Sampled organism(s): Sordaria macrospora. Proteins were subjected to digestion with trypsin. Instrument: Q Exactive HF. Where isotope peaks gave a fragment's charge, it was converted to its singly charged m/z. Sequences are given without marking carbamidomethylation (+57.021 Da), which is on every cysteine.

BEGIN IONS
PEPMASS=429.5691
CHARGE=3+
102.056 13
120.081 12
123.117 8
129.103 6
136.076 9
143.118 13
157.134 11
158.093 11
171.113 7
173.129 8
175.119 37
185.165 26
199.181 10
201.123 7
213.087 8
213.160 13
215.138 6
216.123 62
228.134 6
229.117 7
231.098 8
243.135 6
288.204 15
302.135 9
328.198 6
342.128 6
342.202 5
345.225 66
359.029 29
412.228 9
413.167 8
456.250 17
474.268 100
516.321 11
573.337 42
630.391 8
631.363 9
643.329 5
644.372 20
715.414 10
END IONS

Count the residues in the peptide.
12 amino acid residues.

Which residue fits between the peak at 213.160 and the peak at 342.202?
Between the peaks lies a gap of 129.042, matching glutamate (E), for which the residue mass is 129.043.

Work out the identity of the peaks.
175.119: y1 +R, 288.204: y2 +L, 345.225: y3 +G, 474.268: y4 +E, 573.337: y5 +V, 644.372: y6 +A, 715.414: y7 +A, 213.160: b2 +VL, 342.202: b3 +E, 643.329: b6 +TEA, 158.093: y1-NH3, 328.198: y3-NH3, 185.165: a2, 143.118: AV-CO internal, 171.113: AV internal, 201.123: VE-CO internal, 213.087: ET-H2O internal, 215.138: LE-CO internal, 229.117: VE internal, 231.098: ET internal, 243.135: LE internal, 302.135: TEA internal, 102.056: E immonium

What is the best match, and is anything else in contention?
VLETEAAVEGLR, 99%

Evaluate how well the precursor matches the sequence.
The theoretical value, m/z 429.5699, yields a relative error of -1.8 ppm.

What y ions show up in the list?
y1, y2, y3, y4, y5, y6 and y7.